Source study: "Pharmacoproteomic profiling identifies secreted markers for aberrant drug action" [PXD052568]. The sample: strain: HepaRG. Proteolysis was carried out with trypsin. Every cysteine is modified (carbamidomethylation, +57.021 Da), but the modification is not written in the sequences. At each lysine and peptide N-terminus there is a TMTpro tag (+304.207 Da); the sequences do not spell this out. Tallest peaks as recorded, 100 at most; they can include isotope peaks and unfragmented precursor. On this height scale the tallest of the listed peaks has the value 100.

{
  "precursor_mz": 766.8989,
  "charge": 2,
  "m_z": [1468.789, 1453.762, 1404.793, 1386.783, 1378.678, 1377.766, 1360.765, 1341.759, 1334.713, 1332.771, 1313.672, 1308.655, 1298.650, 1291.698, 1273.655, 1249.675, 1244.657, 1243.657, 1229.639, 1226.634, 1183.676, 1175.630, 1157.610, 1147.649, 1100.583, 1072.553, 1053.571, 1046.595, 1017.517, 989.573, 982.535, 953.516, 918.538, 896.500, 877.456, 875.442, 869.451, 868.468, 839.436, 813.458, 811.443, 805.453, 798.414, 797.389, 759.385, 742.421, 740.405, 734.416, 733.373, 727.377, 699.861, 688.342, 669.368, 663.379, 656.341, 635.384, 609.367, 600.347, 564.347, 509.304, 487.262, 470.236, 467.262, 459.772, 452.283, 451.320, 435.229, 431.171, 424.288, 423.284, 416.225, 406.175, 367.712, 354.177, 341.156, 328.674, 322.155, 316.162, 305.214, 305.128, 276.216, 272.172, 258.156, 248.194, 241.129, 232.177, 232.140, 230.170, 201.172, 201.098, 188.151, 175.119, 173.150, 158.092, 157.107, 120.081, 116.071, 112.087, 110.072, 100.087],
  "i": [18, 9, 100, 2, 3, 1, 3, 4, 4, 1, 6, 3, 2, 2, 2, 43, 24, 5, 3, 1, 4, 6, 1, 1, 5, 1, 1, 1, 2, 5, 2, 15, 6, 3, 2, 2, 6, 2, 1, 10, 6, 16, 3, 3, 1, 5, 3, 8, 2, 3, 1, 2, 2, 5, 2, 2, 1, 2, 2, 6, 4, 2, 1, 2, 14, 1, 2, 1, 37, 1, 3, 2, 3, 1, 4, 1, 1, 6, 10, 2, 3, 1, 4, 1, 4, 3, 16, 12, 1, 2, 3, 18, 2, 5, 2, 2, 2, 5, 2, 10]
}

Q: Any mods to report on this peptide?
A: Yes. The peptide carries the following: oxidation on M3 and oxidation on M11.

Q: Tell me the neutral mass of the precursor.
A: Take the m/z, subtract 1.00728, multiply what remains by 2, and you get 1531.783 Da.

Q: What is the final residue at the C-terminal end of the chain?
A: R, arginine.

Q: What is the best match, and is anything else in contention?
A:
- FGM(+15.99)AAALAGTM(+15.99)R 0.99

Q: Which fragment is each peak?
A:
m/z 112.087: imm R-NH3
m/z 120.081: imm F
m/z 157.107: y1-H2O+
m/z 158.092: y1-NH3+
m/z 175.119: y1+
m/z 258.156: y2-CH4SO+
m/z 305.128: y2-NH3+
m/z 305.214: intact tag
m/z 322.155: y2+
m/z 406.175: y3-NH3+
m/z 416.225: y4-CH4SO+
m/z 424.288: a1+
m/z 452.283: b1+
m/z 487.262: y5-CH4SO+
m/z 509.304: b2+
m/z 600.347: y6-CH4SO+
m/z 656.341: b3+
m/z 663.379: b4-CH4SO+
m/z 727.377: b4+
m/z 734.416: b5-CH4SO+
m/z 742.421: y8-CH4SO+
m/z 798.414: b5+
m/z 805.453: b6-CH4SO+
m/z 813.458: y9-CH4SO+
m/z 869.451: b6+
m/z 877.456: y9+
m/z 918.538: b7-CH4SO+
m/z 982.535: b7+
m/z 989.573: b8-CH4SO+
m/z 1017.517: y11-CH4SO+
m/z 1046.595: b9-CH4SO+
m/z 1053.571: b8+
m/z 1147.649: b10-CH4SO+

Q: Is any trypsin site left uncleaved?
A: No missed cleavages.

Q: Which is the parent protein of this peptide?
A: Very long-chain specific acyl-CoA dehydrogenase, mitochondrial (ACADVL, P49748), residues 342 to 353.

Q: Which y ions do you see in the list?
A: y1, y2 and y9.

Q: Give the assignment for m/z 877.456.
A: m/z 877.456 is y9+: the last 9 residues (AAALAGTMR), charge 1+.